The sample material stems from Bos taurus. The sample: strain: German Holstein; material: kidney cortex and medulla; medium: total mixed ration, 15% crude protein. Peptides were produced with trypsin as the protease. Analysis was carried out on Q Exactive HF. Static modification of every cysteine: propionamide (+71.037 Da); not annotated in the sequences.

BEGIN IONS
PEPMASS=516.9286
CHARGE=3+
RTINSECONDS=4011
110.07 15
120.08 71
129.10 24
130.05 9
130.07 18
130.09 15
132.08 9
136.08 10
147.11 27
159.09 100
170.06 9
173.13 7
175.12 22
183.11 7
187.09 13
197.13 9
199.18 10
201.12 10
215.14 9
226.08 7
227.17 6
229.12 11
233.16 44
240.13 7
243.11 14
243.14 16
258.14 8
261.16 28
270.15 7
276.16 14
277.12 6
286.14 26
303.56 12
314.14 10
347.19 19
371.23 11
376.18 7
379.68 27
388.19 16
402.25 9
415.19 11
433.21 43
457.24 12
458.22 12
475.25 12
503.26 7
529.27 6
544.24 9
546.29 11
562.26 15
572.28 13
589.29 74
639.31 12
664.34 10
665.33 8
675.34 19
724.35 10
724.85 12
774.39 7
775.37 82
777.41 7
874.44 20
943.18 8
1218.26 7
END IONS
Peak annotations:
159.09: immonium W
775.37: y6
589.29: y5
120.08: immonium F
233.16: a2
433.21: b4
261.16: b2
379.68: y6-NH3++
147.11: y1
286.14: int. LGD
129.10: y1-H2O
874.44: y7
347.19: y3
675.34: b6
243.14: int. IE
388.19: y6++
130.09: y1-NH3
243.11: int. NQ
276.16: y2
458.22: y4-NH3
475.25: y4
457.24: y4-H2O
229.12: int. DI
546.29: b5
314.14: int. NQA
201.12: int. DI-CO
215.14: int. IE-CO
258.14: y2-H2O
Candidate peptides:
1. FLGDIEVWNQAEK (99%)
PTMs: none
Explained intensity: 69%
Bonds covered: 10 of 12
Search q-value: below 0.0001
Protein match: Threonine--tRNA ligase 1, cytoplasmic (TARS1, Q3ZBV8)
Residues: 505-517
Residues whose order the peaks leave open: F1-L2, G3-D4